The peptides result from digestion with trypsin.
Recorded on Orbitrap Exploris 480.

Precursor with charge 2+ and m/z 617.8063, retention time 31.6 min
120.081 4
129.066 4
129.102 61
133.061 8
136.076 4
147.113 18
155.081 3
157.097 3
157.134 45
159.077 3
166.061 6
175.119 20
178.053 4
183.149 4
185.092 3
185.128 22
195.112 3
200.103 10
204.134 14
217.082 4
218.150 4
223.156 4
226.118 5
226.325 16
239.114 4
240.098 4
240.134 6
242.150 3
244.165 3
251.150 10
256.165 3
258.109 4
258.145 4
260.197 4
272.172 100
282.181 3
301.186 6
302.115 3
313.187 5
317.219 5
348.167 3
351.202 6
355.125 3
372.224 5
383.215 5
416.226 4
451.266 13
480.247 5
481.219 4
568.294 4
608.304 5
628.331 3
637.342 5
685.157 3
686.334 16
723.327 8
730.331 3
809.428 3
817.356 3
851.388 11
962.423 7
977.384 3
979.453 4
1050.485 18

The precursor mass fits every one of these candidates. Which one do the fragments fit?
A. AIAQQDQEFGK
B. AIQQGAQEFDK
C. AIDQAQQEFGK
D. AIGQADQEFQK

Option A.

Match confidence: firm
Labelled peaks:
  120.081 F immonium
  129.102 y1-H2O
  147.113 y1
  157.134 a2
  185.128 b2
  204.134 y2
  256.165 b3
  313.187 int(IAQ)
  351.202 y3
  480.247 y4
  481.219 y8-H2O^2
  608.304 y5
  723.327 y6
  851.388 y7
  962.423 y8-NH3
  979.453 y8
  1050.485 y9